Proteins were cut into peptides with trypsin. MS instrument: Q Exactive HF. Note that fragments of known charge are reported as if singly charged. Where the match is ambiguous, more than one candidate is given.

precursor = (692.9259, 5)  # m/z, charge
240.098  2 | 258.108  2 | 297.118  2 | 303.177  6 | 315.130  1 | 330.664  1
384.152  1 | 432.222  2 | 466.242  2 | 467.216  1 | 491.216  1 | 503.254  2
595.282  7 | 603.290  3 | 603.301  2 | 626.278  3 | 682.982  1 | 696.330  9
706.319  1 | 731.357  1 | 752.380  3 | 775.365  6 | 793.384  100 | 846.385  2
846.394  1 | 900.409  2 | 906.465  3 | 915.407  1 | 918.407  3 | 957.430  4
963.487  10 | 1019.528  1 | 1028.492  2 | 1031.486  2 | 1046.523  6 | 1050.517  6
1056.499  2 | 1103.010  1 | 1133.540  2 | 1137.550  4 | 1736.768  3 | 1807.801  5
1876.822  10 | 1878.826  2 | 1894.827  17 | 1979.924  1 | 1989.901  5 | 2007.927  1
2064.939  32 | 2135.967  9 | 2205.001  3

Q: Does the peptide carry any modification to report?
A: Nope.

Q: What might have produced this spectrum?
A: HASGLHGADSLSYTHSDASLGASTSSGLPTYEQR
Chance of being right: 99%

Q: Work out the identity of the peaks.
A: 793.384: y(6) | 2064.939: b(21) | 1894.827: b(19) | 963.487: y(8) | 1876.822: b(19)-18 | 2135.967: b(22) | 696.330: y(5) | 595.282: y(4) | 303.177: y(2) | 775.365: b(24)^3 | 1050.517: y(9) | 1989.901: b(20)-18 | 1807.801: b(18) | 1137.550: y(10) | 906.465: y(7) | 2205.001: b(23)-18 | 1736.768: b(17) | 240.098: int(EQ-18) | 466.242: b(5) | 1028.492: b(11)-18 | 603.301: b(6) | 846.385: b(9) | 432.222: y(3) | 1133.540: b(12) | 258.108: int(EQ) | 2007.927: b(20) | 330.664: b(7)^2 | 1979.924: a(20) | 491.216: int(PTYE) | 731.357: b(8) | 915.407: b(10)-18 | 1103.010: b(23)-18^2 | 467.216: b(10)^2

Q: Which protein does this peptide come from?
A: Uncharacterized protein (BJF96_g4449, A0AA44WKA5), residues 8 to 41; number of other genes with the same peptide: 1.

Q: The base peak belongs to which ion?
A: m/z 793.384 corresponds to y(6), i.e. the last 6 residues (PTYEQR), charge 1+.

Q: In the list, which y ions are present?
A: y2, y3, y4, y5, y6, y7, y8, y9 and y10.